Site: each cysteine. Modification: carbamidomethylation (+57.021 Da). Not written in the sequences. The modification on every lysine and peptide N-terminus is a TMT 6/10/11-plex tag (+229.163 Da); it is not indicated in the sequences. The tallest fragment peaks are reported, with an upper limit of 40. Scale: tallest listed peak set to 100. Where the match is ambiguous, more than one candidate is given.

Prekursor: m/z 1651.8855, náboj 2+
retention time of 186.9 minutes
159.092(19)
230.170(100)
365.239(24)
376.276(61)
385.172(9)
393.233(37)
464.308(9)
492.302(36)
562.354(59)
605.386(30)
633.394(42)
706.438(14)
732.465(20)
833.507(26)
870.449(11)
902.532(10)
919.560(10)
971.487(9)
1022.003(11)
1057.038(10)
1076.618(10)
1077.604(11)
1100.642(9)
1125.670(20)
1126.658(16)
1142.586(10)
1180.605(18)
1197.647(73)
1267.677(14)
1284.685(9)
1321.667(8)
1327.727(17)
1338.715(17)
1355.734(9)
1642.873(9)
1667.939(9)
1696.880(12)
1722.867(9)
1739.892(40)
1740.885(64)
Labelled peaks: y1 +K 376.276 | y2 +W 562.354 | y3 +A 633.394 | y4 +V 732.465 | y5 +T 833.507 | y7 +GW 1076.618 | b1 +Y 393.233 | b2 +V 492.302 | b3 +L 605.386 | b4 +T 706.438 | b6 +GR 919.560 | b8 +YD 1197.647 | b9 +S 1284.685 | b10 +A 1355.734 | b14 1739.892 | b14^2 870.449 | b19^2 1057.038 | b6-NH3 902.532 | b8-NH3 1180.605 | b9-NH3 1267.677 | b10-NH3 1338.715 | b14-NH3 1722.867 | a1 365.239 | a2 464.308 | a10 1327.727 | prec-NH3^2 1642.873 | internal PATD 385.172 | imm. W 159.092 | cleaved tag 230.170 | b14 iso1 1740.885
Best hit: YVLTGRYDSAPATDGSGTALGWTVAWK as its M+1 isotope
Confidence in the match: highly likely
Molecular formula: C145[13C]8H231N35[15N]2O44; Share of listed intensity explained: 88%; Cleavages seen: 16 of 26; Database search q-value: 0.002

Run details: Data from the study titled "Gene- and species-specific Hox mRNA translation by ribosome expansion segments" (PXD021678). organism=Mus musculus. 4xS1m aptamer RNA affinity pulldown from cryomilled lysates, RNase A elution, reduction/alkylation, trypsin digestion, C18 desalting, TMT 6plex labelling; nano-UPLC C18 180 min gradient, Orbitrap Elite data-dependent top-15 HCD. Sample conditions: strain: C3H/10T1/2; material: cell lysate; extract: 4xS1m aptamer RNA pulldown, RNase A eluate. For digestion, trypsin was used. MS instrument: LTQ Orbitrap Elite | fragmentation: HCD.